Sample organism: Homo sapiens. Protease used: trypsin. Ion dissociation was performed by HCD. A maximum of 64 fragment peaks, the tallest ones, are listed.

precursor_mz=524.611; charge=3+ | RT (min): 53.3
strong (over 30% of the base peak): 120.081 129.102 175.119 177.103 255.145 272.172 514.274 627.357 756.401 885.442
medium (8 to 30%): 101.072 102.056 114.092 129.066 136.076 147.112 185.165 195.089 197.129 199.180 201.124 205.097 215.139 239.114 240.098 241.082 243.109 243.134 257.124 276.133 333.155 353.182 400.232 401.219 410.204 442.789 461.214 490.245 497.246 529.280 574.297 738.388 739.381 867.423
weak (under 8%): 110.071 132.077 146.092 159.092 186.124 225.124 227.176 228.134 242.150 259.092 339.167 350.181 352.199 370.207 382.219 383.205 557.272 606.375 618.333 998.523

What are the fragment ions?
y1 (175.119), y2 (272.172), y3 (400.232), y4 (514.274), y5 (627.357), y6 (756.401), y7 (885.442), y8 (998.523), b2 (205.097), b3 (333.155), b4 (461.214), b5 (574.297), y2-NH3 (255.145), y3-H2O (382.219), y3-NH3 (383.205), y4-NH3 (497.246), y6-H2O (738.388), b5-NH3 (557.272), a2 (177.103), int(LL-CO) (199.180), int(LQ(deam)-CO) (215.139), int(LL) (227.176), int(LN) (228.134), int(Q(deam)E-H2O) (241.082), int(QL) (242.150), int(NQ) (243.109), int(LQ(deam)) (243.134), int(QQ) (257.124), int(Q(deam)E) (259.092), int(FQ) (276.133), int(QQL) (370.207), imm. Q (101.072), imm. E (102.056), imm. F (120.081)

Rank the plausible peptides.
GFQQLLQ(deam)ELNQPR
Reliability: 99%
Alternative assignments: none found

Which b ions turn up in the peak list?
b2, b3, b4 and b5.

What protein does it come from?
Plasma serine protease inhibitor (SERPINA5, P05154), residues 110 to 122.

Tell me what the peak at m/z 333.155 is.
m/z 333.155 represents b3, namely the first 3 residues (GFQ), charge 1+.

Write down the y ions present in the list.
y1, y2, y3, y4, y5, y6, y7 and y8.